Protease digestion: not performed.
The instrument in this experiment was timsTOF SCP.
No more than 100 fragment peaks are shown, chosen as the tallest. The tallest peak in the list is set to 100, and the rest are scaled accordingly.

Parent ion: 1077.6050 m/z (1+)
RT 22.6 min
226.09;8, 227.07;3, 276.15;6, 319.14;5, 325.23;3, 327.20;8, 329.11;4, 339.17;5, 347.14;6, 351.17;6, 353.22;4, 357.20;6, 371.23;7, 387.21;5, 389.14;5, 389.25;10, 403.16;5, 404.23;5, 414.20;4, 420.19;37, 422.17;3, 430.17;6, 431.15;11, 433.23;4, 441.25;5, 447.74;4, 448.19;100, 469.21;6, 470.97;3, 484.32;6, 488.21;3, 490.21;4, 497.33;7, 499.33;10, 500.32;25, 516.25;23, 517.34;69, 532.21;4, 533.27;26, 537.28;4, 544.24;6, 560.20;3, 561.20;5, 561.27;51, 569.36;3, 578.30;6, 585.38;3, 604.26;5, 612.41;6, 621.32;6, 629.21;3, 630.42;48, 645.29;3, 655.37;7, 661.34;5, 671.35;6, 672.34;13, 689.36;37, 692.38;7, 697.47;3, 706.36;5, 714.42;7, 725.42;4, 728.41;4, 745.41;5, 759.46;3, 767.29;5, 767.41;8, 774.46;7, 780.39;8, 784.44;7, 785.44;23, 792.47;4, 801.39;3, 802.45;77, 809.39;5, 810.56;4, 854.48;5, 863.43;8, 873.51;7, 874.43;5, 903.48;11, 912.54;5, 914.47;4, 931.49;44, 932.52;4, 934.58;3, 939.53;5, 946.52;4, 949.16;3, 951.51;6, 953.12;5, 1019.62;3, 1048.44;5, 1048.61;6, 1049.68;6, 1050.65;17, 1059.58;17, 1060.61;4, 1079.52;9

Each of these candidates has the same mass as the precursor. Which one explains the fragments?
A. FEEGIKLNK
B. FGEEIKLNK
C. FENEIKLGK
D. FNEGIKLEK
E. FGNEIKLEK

The answer is E, FGNEIKLEK. The b and y ion matches total 1 for A, 2 for B, 1 for C, 9 for D and 12 for E.

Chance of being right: 0.99
Peak identities: y2+ 276.15 | b3+ 319.14 | y3-H2O+ 371.23 | y3+ 389.25 | internal-GNEI 414.20 | a4+ 420.19 | b4-H2O+ 430.17 | b4-NH3+ 431.15 | b4+ 448.19 | internal-EIKL 484.32 | y4-H2O+ 499.33 | y4+ 517.34 | a5+ 533.27 | b5-NH3+ 544.24 | b5+ 561.27 | y5-H2O+ 612.41 | y5+ 630.42 | b6-H2O+ 671.35 | b6-NH3+ 672.34 | b6+ 689.36 | y6+ 759.46 | a7+ 774.46 | b7-H2O+ 784.44 | b7+ 802.45 | y7+ 873.51 | a8+ 903.48 | b8-NH3+ 914.47 | b8+ 931.49 | prec-H2O+ 1059.58 | prec-H2O+ isotope 1060.61